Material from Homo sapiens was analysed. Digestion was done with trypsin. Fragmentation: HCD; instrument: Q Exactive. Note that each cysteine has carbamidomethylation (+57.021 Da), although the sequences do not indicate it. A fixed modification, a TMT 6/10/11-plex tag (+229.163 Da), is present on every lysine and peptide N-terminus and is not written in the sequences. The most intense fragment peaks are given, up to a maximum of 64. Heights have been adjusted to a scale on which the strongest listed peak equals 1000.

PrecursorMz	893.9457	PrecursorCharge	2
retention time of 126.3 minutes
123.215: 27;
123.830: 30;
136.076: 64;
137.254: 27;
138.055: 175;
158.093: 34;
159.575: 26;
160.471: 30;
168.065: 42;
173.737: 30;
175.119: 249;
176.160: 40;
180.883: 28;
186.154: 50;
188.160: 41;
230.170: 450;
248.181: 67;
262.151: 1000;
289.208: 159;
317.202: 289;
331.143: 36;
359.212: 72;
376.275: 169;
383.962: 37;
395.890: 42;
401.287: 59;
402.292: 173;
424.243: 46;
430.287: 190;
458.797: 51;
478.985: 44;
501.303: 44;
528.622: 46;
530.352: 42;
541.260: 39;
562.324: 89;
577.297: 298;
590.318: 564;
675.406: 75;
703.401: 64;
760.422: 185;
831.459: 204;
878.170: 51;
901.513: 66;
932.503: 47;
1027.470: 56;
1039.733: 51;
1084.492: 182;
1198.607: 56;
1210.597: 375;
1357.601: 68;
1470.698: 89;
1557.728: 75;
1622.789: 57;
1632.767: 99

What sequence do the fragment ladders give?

The neutral mass of the precursor (m/z 893.9457, 2+) is 1785.877 Da.

y ions read from the C-terminal end; the starting point is water plus a proton (19.018):
y1 175.119: +156.101 = R
y2 262.151: +87.032 = S
y(n) 577.297: +315.146 = unidentified residues
y(n) 1027.470: +450.173 = unidentified residues
y(n) 1084.492: +57.022 = G
y(n) 1357.601: +273.109 = maybe C(+57.02) + L/I, or S + W; order not shown
y(n) 1470.698: +113.097 = L/I
From the last y ion up to MH+: 316.19 = S with the terminal +229.16

For the b series, read from the N-terminus and start from a proton (1.007):
b1 317.202: +316.195 = S with the terminal +229.16
b2 430.287: +113.085 = L/I
b3 590.318: +160.031 = C(+57.02)
b4 703.401: +113.083 = L/I
b5 760.422: +57.021 = G
b6 831.459: +71.037 = A
b7 932.503: +101.044 = T
b9 1210.597: +278.094 = maybe D + Y, or F + M, or M + M(+15.99); order not shown

Partial sequence: SLCLGAT[gap 278.094][gap 315.146]SR. Each L may be isoleucine.

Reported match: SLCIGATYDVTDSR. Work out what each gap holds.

- YD: calculated 278.090, observed 278.094
- VTD: calculated 315.143, observed 315.146
Whole peptide: calculated 1785.877 Da, measured 1785.877.

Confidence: 99%
Peak annotations: 136.076 = imm Y; 158.093 = y1-NH3; 175.119 = y1; 230.170 = cleaved tag; 262.151 = y2; 289.208 = a1; 317.202 = b1; 331.143 = int. CIG; 402.292 = a2; 430.287 = b2; 562.324 = a3; 577.297 = y5; 590.318 = b3; 675.406 = a4; 703.401 = b4; 760.422 = b5; 831.459 = b6; 932.503 = b7; 1027.470 = y9; 1084.492 = y10; 1210.597 = b9; 1357.601 = y12; 1470.698 = y13